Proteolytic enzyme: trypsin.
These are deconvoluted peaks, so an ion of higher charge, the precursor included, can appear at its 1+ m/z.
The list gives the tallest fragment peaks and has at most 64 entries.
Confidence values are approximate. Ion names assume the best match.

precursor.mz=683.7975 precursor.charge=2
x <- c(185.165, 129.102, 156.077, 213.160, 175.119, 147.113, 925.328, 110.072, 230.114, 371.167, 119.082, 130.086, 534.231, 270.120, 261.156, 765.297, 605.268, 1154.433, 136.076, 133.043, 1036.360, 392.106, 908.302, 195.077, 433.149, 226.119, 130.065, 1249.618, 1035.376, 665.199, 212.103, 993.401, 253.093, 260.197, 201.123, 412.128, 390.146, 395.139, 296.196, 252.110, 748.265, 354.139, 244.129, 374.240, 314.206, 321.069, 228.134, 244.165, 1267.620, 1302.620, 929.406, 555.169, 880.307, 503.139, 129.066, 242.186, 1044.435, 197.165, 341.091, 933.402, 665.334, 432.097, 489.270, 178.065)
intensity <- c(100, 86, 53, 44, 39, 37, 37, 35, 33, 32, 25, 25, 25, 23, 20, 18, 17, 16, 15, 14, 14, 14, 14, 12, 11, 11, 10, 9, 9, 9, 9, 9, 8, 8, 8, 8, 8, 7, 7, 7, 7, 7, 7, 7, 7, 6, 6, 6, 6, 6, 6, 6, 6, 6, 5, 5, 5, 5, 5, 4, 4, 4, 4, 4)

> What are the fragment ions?
immonium H = 110.072; immonium C(cam) = 133.043; immonium Y = 136.076; y(1) = 156.077; a(2) = 185.165; int(VT) = 201.123; int(TQ-H2O) = 212.103; b(2) = 213.160; int(TQ) = 230.114; y(2)-H2O = 252.110; y(2)-NH3 = 253.093; y(2) = 270.120; b(3)-H2O = 296.196; b(3) = 314.206; int(C[Carbamidomethyl]C[Carbamidomethyl]) = 321.069; y(3)-NH3 = 354.139; y(3) = 371.167; int(TQC[Carbamidomethyl]) = 390.146; int(C[Carbamidomethyl]C[Carbamidomethyl]A) = 392.106; int(C[Carbamidomethyl]AY) = 395.139; y(4) = 534.231; int(C[Carbamidomethyl]C[Carbamidomethyl]AY) = 555.169; y(5) = 605.268; y(6)-NH3 = 748.265; y(6) = 765.297; y(7)-NH3 = 908.302; y(7) = 925.328; y(8)-H2O = 1035.376; y(8)-NH3 = 1036.360; y(9) = 1154.433

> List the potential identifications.
LVTQC[Carbamidomethyl]C[Carbamidomethyl]AYTNH
Confidence in the match: very strong

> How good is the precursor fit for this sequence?
With a calculated m/z of 683.7976, the error comes to -0.1 ppm.

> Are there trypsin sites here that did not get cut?
Missed sites: 0.

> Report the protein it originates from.
Alpha-1,4 glucan phosphorylase (LOC118265182, A0A9R0EH32, Spodoptera frugiperda), residues 367 to 377 (shared; other genes: 1).

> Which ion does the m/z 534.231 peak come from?
m/z 534.231 is y(4): the last 4 residues (YTNH), charge 1+.